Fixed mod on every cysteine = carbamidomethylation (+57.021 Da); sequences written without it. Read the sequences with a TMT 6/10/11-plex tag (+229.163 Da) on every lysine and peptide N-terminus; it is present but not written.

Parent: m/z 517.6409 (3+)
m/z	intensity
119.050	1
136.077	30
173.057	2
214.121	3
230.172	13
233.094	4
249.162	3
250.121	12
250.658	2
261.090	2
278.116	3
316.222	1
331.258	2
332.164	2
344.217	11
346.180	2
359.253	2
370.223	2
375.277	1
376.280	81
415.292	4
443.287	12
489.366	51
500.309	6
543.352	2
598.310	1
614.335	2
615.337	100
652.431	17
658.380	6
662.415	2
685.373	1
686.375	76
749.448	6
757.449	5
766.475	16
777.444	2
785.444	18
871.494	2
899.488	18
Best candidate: NVGDAVNYIK
Est. probability: 99%
Mods: only the fixed ones | Elemental formula: C64[13C]8H117N15[15N]2O20 | Calculated monoisotopic mass: 1549.8870 Da | Precursor error: +8.9 ppm | Share of listed intensity explained: 94% | Backbone bonds with an ion: 9 of 9 | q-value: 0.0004 | Protein's organism: Desulfitobacterium hafniense | Order taken from the database: none
What each peak is:
136.077	immonium Y
173.057	internal GD
214.121	internal VN
230.172	cleaved tag
250.121	internal NY-CO
278.116	internal NY
316.222	a1
344.217	b1
359.253	y1-NH3
376.280	y1
415.292	a2
443.287	b2
489.366	y2
500.309	b3
598.310	b4-NH3
615.337	b4
652.431	y3
658.380	a5
686.375	b5
749.448	y4-NH3
757.449	a6
766.475	y4
785.444	b6
871.494	a7
899.488	b7

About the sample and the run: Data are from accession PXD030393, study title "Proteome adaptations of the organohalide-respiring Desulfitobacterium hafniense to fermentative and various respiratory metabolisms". The sample analysed here came from Desulfitobacterium hafniense DCB-2. Sample conditions: strain: DCB-2; material: cells; extract: OFF-Gel peptide fraction; fraction: 04. The protease used was trypsin. Spectra were acquired by HCD fragmentation; the instrument was Orbitrap Fusion Lumos.